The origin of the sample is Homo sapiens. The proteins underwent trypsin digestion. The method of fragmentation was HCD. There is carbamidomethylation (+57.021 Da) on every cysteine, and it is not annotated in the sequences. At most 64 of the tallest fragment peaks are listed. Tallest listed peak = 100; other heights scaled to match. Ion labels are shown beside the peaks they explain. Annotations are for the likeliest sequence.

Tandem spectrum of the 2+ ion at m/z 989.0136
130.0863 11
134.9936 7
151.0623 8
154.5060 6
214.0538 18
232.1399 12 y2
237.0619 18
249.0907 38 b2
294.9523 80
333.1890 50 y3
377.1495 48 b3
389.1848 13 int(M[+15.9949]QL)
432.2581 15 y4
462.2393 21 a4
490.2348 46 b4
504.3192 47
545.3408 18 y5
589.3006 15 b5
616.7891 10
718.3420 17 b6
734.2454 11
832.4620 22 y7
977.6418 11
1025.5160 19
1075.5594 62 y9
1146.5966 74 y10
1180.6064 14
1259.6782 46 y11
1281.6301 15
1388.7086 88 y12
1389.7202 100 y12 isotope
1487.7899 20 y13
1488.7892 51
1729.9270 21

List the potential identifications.
TM[+15.9949]QLVELANETWLVTGR
Conf.: 99%

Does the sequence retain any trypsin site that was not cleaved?
Missed cleavages: none.

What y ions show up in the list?
y2, y3, y4, y5, y7, y9, y10, y11, y12 and y13.